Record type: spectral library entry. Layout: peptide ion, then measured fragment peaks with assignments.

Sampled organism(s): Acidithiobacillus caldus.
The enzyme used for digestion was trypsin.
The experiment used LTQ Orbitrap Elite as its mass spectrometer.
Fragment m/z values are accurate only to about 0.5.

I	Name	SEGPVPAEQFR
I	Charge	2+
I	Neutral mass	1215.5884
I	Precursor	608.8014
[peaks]
226.07, 1;
254.08, 4;
274.01, 1;
322.19, 1 <y2>;
371.22, 1 <b4>;
374.20, 5 <y6++>;
377.12, 1;
388.15, 1;
389.17, 2;
407.20, 3;
434.24, 3;
442.25, 4 <a5>;
452.25, 10 <b5-H2O>;
470.24, 28 <b5>;
471.27, 4 <b5 isotope>;
472.27, 7 <y8++>;
472.75, 4;
499.18, 2;
500.79, 33 <y9++>;
501.27, 12;
565.28, 3 <y10++>;
579.33, 3 <y4>;
587.34, 3;
590.28, 4;
591.31, 4;
599.37, 4;
599.82, 9 <prec-H2O++>;
600.32, 6;
638.37, 2 <b7>;
650.34, 1;
718.48, 3;
747.43, 100 <y6>;
748.42, 32 <y6 isotope>;
761.46, 2;
767.42, 2 <b8>;
817.53, 3;
818.48, 2;
846.48, 1;
943.58, 3 <y8>;
988.45, 1;
991.58, 2;
992.55, 2;
1000.56, 7 <y9>;
1001.62, 3 <y9 isotope>
//
Confidence: almost certain

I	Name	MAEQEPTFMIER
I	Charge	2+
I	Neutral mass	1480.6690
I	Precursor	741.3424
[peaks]
258.03, 3;
278.12, 10;
304.14, 4;
332.12, 5 <b3>;
349.18, 8;
417.25, 9 <y3>;
420.26, 9;
460.17, 5 <b4>;
488.71, 3;
491.30, 6;
492.27, 3;
517.32, 5;
531.30, 10 <y4-NH3>;
548.32, 8 <y4>;
566.82, 20;
567.30, 13;
588.35, 13;
589.27, 27 <b5>;
602.33, 38;
602.83, 25;
632.36, 14;
667.87, 30;
668.35, 19 <b6-H2O>;
676.88, 20;
677.36, 16 <y5-H2O>;
719.91, 15;
731.90, 24;
732.39, 32 <prec-H2O++>;
732.89, 27;
733.38, 9;
834.45, 4;
877.46, 14;
878.47, 6;
893.48, 100 <y7>;
894.47, 12 <y7 isotope>;
934.47, 7 <b8>;
976.48, 9;
977.51, 4;
990.53, 13;
991.52, 6;
992.45, 3;
1004.52, 3 <y8-H2O>;
1022.51, 25 <y8>;
1023.55, 4 <y8 isotope>;
1061.58, 17;
1062.58, 8;
1065.40, 4 <b9>;
1075.46, 4;
1132.62, 23 <y9-H2O>;
1133.61, 16 <y9-H2O isotope>;
1134.64, 5;
1150.61, 11 <y9>;
1178.53, 5 <b10>;
1203.64, 30;
1204.66, 14;
1205.64, 6;
1206.61, 4;
1253.66, 6;
1254.69, 4;
1307.56, 4 <b11>;
1334.70, 10;
1335.68, 9;
1336.69, 3;
1352.69, 3
//
Confidence: almost certain

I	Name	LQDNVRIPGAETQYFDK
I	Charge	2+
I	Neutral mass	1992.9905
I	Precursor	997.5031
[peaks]
409.19, 14 <y3>;
572.31, 31 <y4>;
573.24, 9 <y4 isotope>;
578.18, 18;
649.21, 19;
650.33, 9;
682.34, 7 <y5-H2O>;
684.40, 11;
685.40, 9;
711.86, 7 <b13++>;
726.45, 47 <b6>;
727.43, 17 <b6 isotope>;
801.45, 26 <y6>;
811.51, 37 <a7>;
812.51, 22;
819.47, 80 <y14++>;
819.95, 53;
839.50, 100 <b7>;
840.53, 40 <b7 isotope>;
876.95, 18 <y15++>;
877.46, 23;
924.52, 11 <b16++>;
924.97, 14;
925.51, 8;
930.50, 10 <y7>;
979.99, 27;
980.55, 25;
981.00, 11;
988.53, 22 <prec-H2O++>;
989.03, 37;
989.54, 18;
1009.47, 20;
1058.56, 7 <y9>;
1064.62, 24 <b10>;
1065.57, 12 <b10 isotope>;
1137.56, 54;
1138.53, 59 <y10-NH3>;
1139.55, 21 <y10-NH3 isotope>;
1155.54, 96 <y10>;
1156.55, 58 <y10 isotope>;
1157.61, 17;
1193.64, 39 <b11>;
1194.72, 22 <b11 isotope>;
1209.56, 18;
1268.66, 12 <y11>;
1269.58, 7 <y11 isotope>;
1276.69, 6 <b12-H2O>;
1294.70, 15 <b12>;
1295.76, 13 <b12 isotope>;
1309.61, 16;
1310.57, 36;
1311.58, 10;
1409.63, 8;
1422.72, 34 <b13>;
1423.74, 24 <b13 isotope>;
1424.73, 22 <y12>;
1523.71, 11 <y13>;
1585.79, 28 <b14>;
1586.80, 25 <b14 isotope>;
1732.86, 15 <b15>;
1733.83, 9 <b15 isotope>;
1847.88, 16 <b16>;
1848.94, 17 <b16 isotope>;
1849.84, 10
//
Confidence: almost certain

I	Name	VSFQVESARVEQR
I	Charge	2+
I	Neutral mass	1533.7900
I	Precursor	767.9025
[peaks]
276.15, 5;
285.12, 4 <y2-H2O>;
303.13, 54 <y2>;
316.13, 4 <b3-H2O>;
357.14, 7;
363.11, 4;
423.19, 10 <y7++>;
432.17, 8 <y3>;
462.24, 7 <b4>;
464.88, 4;
531.30, 8 <y4>;
537.23, 5 <y9++>;
543.29, 7 <b5-H2O>;
561.34, 4 <b5>;
573.30, 4;
583.83, 6;
601.27, 5 <y10++>;
659.35, 6;
660.38, 9;
666.31, 5;
703.85, 25;
704.30, 11;
749.42, 13 <a7>;
750.34, 22;
757.91, 22;
758.35, 40 <y6>;
758.89, 65 <prec-H2O++>;
759.38, 69;
759.89, 18;
828.43, 28 <y7-NH3>;
829.43, 7 <y7-NH3 isotope>;
845.40, 14 <y7>;
846.46, 6 <y7 isotope>;
849.44, 10;
850.45, 17;
851.44, 4;
914.46, 5;
940.42, 7;
957.44, 44 <y8-NH3>;
958.46, 12 <y8-NH3 isotope>;
962.55, 6;
963.55, 8;
1005.58, 5;
1013.55, 7;
1014.56, 6;
1056.50, 17 <y9-NH3>;
1057.50, 13 <y9-NH3 isotope>;
1093.21, 5;
1094.42, 4;
1103.57, 4 <b10>;
1167.70, 4;
1204.64, 8 <a11>;
1208.50, 4;
1215.62, 5 <b11-NH3>;
1232.61, 100 <b11>;
1233.62, 61 <b11 isotope>;
1244.70, 9;
1318.71, 4;
1319.62, 37;
1320.64, 17;
1321.64, 5;
1360.75, 9 <b12>;
1361.67, 16;
1379.64, 5
//
Confidence: almost certain